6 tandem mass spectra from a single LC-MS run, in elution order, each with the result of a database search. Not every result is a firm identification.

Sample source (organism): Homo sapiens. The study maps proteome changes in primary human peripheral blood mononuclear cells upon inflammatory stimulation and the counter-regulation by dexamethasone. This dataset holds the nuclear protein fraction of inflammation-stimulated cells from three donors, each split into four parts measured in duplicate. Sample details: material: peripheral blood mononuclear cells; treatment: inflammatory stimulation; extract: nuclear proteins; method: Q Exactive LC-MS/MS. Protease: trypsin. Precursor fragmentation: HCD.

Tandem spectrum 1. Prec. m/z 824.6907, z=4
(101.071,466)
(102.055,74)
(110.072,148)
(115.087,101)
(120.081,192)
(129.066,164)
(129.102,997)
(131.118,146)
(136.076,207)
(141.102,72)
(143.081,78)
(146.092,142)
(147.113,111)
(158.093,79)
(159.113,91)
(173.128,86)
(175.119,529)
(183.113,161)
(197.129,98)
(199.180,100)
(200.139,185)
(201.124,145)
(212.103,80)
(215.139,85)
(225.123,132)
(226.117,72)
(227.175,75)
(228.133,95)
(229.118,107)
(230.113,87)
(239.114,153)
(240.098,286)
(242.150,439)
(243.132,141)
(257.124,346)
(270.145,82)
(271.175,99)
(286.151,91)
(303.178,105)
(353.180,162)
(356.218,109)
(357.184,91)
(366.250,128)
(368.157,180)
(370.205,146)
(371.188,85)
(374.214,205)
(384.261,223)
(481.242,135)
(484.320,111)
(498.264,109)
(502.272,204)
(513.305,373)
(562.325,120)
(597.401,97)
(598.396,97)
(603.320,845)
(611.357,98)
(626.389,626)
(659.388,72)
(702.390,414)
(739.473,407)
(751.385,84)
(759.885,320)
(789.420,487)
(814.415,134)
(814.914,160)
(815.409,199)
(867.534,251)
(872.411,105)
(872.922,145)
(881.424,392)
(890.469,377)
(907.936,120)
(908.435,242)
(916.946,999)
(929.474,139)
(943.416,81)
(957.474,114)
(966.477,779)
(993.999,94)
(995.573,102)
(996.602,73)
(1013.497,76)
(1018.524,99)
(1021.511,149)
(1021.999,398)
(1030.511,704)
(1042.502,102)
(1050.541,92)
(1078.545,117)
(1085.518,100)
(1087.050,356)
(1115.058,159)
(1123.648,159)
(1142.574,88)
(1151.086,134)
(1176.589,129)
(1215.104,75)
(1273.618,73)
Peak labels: imm Q 101.07 | imm E 102.06 | a2 115.09 | b2 143.08 | y1-NH3 158.09 | internal VT-CO 173.13 | y1 175.12 | internal VT-H2O 183.11 | internal IL-CO 199.18 | internal AK 200.14 | internal VT 201.12 | internal QT-H2O 212.10 | internal LE-CO 215.14 | internal LE-H2O 225.12 | internal IL 227.18 | internal QV 228.13 | internal QT 230.11 | internal LQ 242.15 | internal LE 243.13 | internal QQ 257.12 | b3 271.18 | y2-NH3 286.15 | y2 303.18 | internal LEI 356.22 | y3-NH3 357.18 | b4-H2O 366.25 | y3 374.21 | b4 384.26 | internal LQQQ 498.26 | y4 502.27 | b5 513.31 | b10++ 562.33 | a6 598.40 | y5 603.32 | b6 626.39 | y6 702.39 | b7 739.47 | y14++ 759.89 | y7 789.42 | y15-H2O++ 815.41 | b8 867.53 | y16-H2O++ 872.41 | y16-NH3++ 872.92 | y16++ 881.42 | y8 890.47 | y17-H2O++ 907.94 | y17-NH3++ 908.44 | y17++ 916.95 | y18-H2O++ 957.47 | y18++ 966.48 | y9 1018.52 | y19-H2O++ 1021.51 | y19-NH3++ 1022.00 | y19++ 1030.51 | y20-NH3++ 1078.55 | y20++ 1087.05 | b10 1123.65 | y21-NH3++ 1142.57 | y21++ 1151.09 | y11 1176.59 | y22++ 1215.10 | y12-H2O 1273.62
Best match: AAKLEILQQQLQVANEARDSAQTSVTQAQR
Probability correct: 99%
Chemical formula: C137H235N45O49
Observed mass: 3294.734 Da

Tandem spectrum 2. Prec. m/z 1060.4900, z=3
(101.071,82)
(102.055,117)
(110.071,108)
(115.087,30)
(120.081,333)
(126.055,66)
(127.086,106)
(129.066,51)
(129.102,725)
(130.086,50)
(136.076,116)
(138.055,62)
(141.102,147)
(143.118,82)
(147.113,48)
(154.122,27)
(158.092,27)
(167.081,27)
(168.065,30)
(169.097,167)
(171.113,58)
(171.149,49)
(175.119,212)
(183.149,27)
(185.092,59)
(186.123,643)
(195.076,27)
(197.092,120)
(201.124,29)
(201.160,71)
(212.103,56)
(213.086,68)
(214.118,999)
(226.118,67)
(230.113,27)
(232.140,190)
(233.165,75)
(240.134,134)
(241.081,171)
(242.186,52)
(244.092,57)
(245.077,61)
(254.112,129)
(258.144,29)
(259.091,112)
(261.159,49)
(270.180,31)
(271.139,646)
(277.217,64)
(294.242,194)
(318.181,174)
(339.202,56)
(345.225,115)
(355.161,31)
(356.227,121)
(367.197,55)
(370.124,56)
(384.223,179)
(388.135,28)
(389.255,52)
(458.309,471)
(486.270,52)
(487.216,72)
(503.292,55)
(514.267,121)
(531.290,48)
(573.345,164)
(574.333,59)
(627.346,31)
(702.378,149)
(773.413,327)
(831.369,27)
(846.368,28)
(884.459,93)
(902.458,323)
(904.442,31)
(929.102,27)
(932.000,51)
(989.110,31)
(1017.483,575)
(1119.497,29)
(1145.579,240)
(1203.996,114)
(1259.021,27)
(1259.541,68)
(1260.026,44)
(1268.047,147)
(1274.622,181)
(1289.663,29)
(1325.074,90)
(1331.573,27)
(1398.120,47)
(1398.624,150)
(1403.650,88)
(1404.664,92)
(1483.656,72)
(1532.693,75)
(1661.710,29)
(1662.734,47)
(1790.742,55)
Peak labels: imm E 102.06 | imm F 120.08 | internal GI-CO 143.12 | y1-NH3 158.09 | internal GI 171.11 | y1 175.12 | a2 186.12 | b2-NH3 197.09 | b2 214.12 | y2 232.14 | internal IF-CO 233.17 | internal EK-H2O 240.13 | internal EE-H2O 241.08 | internal LK 242.19 | internal NE 244.09 | internal ED 245.08 | b3-NH3 254.11 | internal EK 258.14 | internal EE 259.09 | internal IF 261.16 | internal VGI 270.18 | b3 271.14 | internal GIF 318.18 | y3 345.23 | a4 356.23 | b4-NH3 367.20 | internal EEE-H2O 370.12 | b4 384.22 | internal EEE 388.14 | internal FLK 389.26 | y4 458.31 | internal KNED 487.22 | b5-NH3 514.27 | b5 531.29 | b6-NH3 627.35 | y6 702.38 | y7 773.41 | y14++ 831.37 | y8 902.46 | y9 1017.48 | y10 1145.58 | y20++ 1204.00 | y21-NH3++ 1259.54 | y21++ 1268.05 | y11 1274.62 | y23++ 1398.12 | y23++ M+1 1398.62 | y12 1403.65 | y12 M+1 1404.66 | y13 1532.69
Best match: NVGIFLKNEDEEEEEEEKDEAEDLLGR via the M+1 peak
Probability correct: 90%
Chemical formula: C133H208N34O56
Observed mass: 3178.448 Da (M+1 peak)

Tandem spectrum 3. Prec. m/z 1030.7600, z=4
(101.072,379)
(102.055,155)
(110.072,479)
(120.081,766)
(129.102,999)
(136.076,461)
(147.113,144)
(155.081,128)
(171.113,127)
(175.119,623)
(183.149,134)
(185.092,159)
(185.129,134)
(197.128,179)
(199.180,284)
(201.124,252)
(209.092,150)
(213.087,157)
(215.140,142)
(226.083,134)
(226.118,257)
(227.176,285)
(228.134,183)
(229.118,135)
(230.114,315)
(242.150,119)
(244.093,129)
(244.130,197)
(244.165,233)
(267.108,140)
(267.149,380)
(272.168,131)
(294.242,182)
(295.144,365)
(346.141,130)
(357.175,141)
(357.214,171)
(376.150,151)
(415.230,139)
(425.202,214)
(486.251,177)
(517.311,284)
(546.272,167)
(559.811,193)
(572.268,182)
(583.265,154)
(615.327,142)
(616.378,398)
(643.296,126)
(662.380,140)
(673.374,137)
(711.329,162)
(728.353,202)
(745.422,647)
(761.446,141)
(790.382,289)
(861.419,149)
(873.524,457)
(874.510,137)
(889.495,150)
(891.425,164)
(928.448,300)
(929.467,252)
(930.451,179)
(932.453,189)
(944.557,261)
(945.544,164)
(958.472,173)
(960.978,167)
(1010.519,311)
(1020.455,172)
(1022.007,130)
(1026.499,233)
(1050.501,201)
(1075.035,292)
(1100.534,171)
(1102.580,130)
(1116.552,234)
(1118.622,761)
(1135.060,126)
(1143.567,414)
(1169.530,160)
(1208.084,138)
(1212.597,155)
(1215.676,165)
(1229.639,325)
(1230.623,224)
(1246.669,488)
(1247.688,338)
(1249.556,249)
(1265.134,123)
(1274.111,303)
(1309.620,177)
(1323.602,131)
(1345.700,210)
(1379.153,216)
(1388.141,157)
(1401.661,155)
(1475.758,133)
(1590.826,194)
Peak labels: imm Q 101.07 | imm E 102.06 | imm H 110.07 | imm Y 136.08 | y1 175.12 | internal IT-H2O 197.13 | internal VT 201.12 | internal IT 215.14 | internal EN-H2O 226.08 | b2-H2O 226.12 | internal VQ 228.13 | internal DI 229.12 | internal TQ 230.11 | internal QI 242.15 | internal EN 244.09 | b2 244.13 | internal EH 267.11 | internal IEN 357.18 | b3 357.21 | b4 486.25 | y4 517.31 | y10++ 559.81 | b5-NH3 583.27 | y11-NH3++ 615.33 | y5 616.38 | y12++ 673.37 | b6-NH3 711.33 | b6 728.35 | y6 745.42 | y7 873.52 | b7 891.43 | y8 944.56 | b25+++ 958.47 | y18++ 960.98 | y19++ 1010.52 | b8 1020.46 | b17++ 1050.50 | y20++ 1075.04 | y10 1118.62 | y21-NH3++ 1135.06 | b19++ 1143.57 | y22++ 1208.08 | y11-NH3 1229.64 | y11 1246.67 | b10 1249.56 | b24-NH3++ 1379.15
Best match: KDIENQYETQITQIEHEVSSSGQEVQSSAKEVTQLR via the M+1 peak
Probability correct: 90%
Chemical formula: C172H280N50O67
Observed mass: 4119.011 Da (M+1 peak)

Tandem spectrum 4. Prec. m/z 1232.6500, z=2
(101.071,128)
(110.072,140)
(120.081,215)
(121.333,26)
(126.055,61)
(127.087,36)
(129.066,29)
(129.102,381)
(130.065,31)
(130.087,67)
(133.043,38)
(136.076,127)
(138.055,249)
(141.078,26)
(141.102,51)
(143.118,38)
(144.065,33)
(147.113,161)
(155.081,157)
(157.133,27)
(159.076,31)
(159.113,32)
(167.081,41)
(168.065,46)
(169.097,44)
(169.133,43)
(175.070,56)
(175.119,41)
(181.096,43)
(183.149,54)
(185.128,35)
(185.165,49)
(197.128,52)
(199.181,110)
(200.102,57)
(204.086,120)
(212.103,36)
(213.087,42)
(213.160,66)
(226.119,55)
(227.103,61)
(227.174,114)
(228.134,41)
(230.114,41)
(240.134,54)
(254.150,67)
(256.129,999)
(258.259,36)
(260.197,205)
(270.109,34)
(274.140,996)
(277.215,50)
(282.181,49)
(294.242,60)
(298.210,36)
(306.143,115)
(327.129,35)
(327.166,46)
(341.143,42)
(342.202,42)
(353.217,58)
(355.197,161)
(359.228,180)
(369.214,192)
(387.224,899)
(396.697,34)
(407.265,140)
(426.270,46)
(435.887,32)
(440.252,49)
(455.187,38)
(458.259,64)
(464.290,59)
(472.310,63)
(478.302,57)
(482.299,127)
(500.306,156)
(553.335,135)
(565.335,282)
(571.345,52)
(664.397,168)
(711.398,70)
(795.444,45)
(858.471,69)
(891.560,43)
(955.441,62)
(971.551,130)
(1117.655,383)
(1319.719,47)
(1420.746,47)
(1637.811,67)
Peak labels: imm Q 101.07 | imm F 120.08 | y1-H2O 129.10 | y1-NH3 130.09 | y1 147.11 | internal IA-CO 157.13 | internal SA 159.08 | b2 175.07 | internal IA 185.13 | internal VL-CO 185.17 | internal LI-CO 199.18 | internal AQ 200.10 | internal QT-H2O 212.10 | internal DP 213.09 | internal VL 213.16 | internal PE 227.10 | internal LI 227.17 | internal QT 230.11 | b3-H2O 256.13 | y2 260.20 | b3 274.14 | internal LIA 298.21 | internal SAF 306.14 | internal PEK 355.20 | a4 359.23 | b4-H2O 369.21 | b4 387.22 | y3 407.27 | internal LIAQ 426.27 | a5 472.31 | y4 478.30 | b5-H2O 482.30 | b5 500.31 | b6-H2O 553.34 | y5 565.34 | b6 571.35 | y6 664.40 | y8 891.56 | y10 1117.66 | y12 1319.72
Best match: SSVLIAQQTDTSDPEKVVSAFLK via the M+1 peak
Probability correct: 65%
Also possible: SSVLIAQQ[Deamidated]TDTSDPEKVVSAFLK (15%); SSVLIAQ[Deamidated]QTDTSDPEKVVSAFLK (10%)
Observed mass: 2463.285 Da (M+1 peak)

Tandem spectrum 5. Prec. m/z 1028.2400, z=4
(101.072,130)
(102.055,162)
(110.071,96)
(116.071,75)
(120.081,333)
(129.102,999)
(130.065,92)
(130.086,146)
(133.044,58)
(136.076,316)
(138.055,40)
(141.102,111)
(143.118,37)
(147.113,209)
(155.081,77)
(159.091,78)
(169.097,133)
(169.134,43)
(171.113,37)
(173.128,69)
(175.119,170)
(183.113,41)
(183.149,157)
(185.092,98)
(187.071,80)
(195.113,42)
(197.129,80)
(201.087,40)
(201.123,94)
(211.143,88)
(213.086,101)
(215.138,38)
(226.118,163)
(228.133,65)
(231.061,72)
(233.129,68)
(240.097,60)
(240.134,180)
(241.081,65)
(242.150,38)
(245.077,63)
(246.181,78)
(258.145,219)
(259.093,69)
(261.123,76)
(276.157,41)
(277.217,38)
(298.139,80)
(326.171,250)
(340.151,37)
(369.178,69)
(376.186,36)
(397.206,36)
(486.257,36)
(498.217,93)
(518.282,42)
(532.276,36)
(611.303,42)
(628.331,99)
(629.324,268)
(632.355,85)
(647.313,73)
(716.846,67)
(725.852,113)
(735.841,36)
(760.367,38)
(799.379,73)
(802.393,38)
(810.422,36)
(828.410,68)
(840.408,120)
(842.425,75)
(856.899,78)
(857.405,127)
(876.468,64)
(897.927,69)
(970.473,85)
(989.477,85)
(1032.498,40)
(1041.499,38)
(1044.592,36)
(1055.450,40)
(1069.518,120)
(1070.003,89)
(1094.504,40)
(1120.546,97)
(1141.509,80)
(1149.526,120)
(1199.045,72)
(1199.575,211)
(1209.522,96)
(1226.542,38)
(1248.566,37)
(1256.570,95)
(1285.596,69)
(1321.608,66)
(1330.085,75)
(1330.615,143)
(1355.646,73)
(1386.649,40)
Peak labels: imm Q 101.07 | imm E 102.06 | imm F 120.08 | y1-H2O 129.10 | y1-NH3 130.09 | imm C(cam) 133.04 | imm Y 136.08 | y1 147.11 | b3-H2O++ 185.09 | b2-H2O 240.13 | b2 258.15 | y2 276.16 | b3-H2O 369.18 | internal LFD 376.19 | internal EDKL 486.26 | b4-NH3 498.22 | y4 518.28 | b5-NH3 611.30 | b5 628.33 | y5-H2O 629.32 | y5 647.31 | b12-H2O++ 716.85 | b12++ 725.85 | b13++ 799.38 | b7 802.39 | b14++ 856.90 | b14++ M+1 857.41 | b15-NH3++ 897.93 | y17-NH3++ 1032.50 | y8 1044.59 | y18++ 1069.52 | b9 1094.50 | y19++ 1149.53 | y20++ 1199.05 | b10 1209.52 | y21++ 1256.57 | b33+++ 1321.61 | y23++ 1386.65
Best match: KEEQLSSYEDKLFDVC[Carbamidomethyl]GSQDFESDLDRLKEEIEK via the M+1 peak
Probability correct: 90%
Chemical formula: C176H274N44O67S
Observed mass: 4108.931 Da (M+1 peak)

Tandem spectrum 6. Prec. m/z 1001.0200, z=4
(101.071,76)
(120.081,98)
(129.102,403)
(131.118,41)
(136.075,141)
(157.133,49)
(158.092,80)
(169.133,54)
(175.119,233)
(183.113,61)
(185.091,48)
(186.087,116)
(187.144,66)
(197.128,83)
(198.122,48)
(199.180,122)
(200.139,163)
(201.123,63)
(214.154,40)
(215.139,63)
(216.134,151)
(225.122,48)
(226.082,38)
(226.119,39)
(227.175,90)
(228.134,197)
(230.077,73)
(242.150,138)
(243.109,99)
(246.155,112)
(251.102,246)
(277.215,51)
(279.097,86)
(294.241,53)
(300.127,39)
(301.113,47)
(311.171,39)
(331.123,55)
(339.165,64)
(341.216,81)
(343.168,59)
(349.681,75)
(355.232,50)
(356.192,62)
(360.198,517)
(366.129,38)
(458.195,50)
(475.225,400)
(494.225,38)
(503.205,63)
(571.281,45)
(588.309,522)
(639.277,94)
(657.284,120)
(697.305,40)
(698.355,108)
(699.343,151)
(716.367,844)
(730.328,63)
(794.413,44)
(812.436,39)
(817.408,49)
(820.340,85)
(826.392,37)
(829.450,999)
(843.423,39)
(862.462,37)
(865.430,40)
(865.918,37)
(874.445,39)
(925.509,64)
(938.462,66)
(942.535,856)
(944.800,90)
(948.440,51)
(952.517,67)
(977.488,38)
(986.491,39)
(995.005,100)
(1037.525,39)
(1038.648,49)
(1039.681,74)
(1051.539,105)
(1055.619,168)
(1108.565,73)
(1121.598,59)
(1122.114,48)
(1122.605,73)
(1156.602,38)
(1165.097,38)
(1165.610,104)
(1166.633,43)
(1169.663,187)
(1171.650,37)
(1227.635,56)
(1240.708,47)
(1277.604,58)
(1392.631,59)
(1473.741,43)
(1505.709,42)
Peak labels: imm Q 101.07 | imm Y 136.08 | y1-NH3 158.09 | y1 175.12 | internal AN 186.09 | internal TI-CO 187.14 | internal TI-H2O 197.13 | internal SK-H2O 198.12 | internal IL-CO 199.18 | internal LN-CO 200.14 | internal QI-CO 214.15 | internal TI 215.14 | internal SK 216.13 | internal IL 227.18 | internal LN 228.13 | internal DN 230.08 | internal QI 242.15 | internal NQ 243.11 | y2 246.16 | a2 251.10 | b2 279.10 | internal N[Deamidated]AN 301.11 | internal ILN 341.22 | y3-NH3 343.17 | y6-H2O++ 349.68 | internal QIL 355.23 | internal NQI 356.19 | y3 360.20 | b3 366.13 | y4-NH3 458.20 | y4 475.23 | b4 494.23 | y5-NH3 571.28 | y5 588.31 | b5-H2O 639.28 | b5 657.28 | y6-H2O 698.36 | y6-NH3 699.34 | y6 716.37 | b13++ 817.41 | y7 829.45 | b14-H2O++ 865.43 | b14-NH3++ 865.92 | y8-NH3 925.51 | b15++ 938.46 | y8 942.54 | b24+++ 944.80 | b7 948.44 | b16-NH3++ 986.49 | b16++ 995.01 | b17++ 1051.54 | y9 1055.62 | b18++ 1108.57 | b19-NH3++ 1156.60 | b19++ 1165.10 | y10 1169.66 | y11 1240.71 | b10 1277.60 | b11 1392.63 | b12 1505.71
Best match: DYSKYYKTIDDLKNQILNLTTDN[Deamidated]ANILLQIDNAR
Probability correct: 45%
Also possible: DYSKYYKTIDDLKNQILNLTTDNANILLQIDNAR via the M+1 peak (45%); DYSKYYKTIDDLKNQILN[Deamidated]LTTDNANILLQIDNAR (5%)
Observed mass: 4000.051 Da